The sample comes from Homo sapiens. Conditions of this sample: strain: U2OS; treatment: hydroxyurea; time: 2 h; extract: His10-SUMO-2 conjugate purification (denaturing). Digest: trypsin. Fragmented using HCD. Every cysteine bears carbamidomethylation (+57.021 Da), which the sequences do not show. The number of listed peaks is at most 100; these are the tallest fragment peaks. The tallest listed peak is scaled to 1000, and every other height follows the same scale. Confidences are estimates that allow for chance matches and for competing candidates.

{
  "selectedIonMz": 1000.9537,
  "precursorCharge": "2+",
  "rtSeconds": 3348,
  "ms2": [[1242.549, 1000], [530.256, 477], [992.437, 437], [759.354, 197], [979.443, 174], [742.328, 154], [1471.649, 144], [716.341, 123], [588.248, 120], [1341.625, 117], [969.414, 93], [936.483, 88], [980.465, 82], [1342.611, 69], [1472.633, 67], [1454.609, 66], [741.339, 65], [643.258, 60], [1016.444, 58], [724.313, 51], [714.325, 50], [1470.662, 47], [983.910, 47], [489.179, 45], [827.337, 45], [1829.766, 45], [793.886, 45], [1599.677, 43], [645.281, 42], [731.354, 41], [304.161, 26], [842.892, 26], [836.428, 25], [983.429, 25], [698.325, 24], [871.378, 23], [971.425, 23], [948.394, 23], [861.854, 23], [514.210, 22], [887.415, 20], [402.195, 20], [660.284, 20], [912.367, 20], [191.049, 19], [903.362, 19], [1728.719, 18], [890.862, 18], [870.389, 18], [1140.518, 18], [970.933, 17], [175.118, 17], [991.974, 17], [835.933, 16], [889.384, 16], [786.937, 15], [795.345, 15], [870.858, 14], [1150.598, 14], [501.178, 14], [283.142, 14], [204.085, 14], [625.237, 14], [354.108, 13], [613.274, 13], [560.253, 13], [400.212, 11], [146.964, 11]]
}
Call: [+43.0058]-KTEEEVPEEELDPEER [near certain]
Theoretical neutral mass: 1999.8858 Da
Precursor error: +3.5 ppm
Cleavages seen: 12 of 15
From protein: AT-rich interactive domain-containing protein 4A (ARID4A, P29374)
Observed mass: 1999.893 Da
Stretches of unproven order: P7-E8, E10-L11, P13-E14
Marked peaks:
- 1242.55: y10
- 530.26: y4
- 992.44: prec-NH3 2+
- 759.35: b6
- 742.33: b6-NH3
- 1471.65: b12
- 1341.63: y11
- 1454.61: b12-NH3
- 741.34: b6-H2O
- 643.26: b5-NH3
- 1016.44: y8
- 1470.66: y12
- 489.18: int TEEE
- 1829.77: y15
- 1599.68: y13
- 645.28: y5
- 731.35: a6
- 304.16: y2
- 514.21: b4-NH3
- 887.42: y7
- 402.20: b3
- 660.28: b5
- 1728.72: y14
- 870.39: y7-NH3
- 175.12: y1
- 613.27: b10-H2O 2+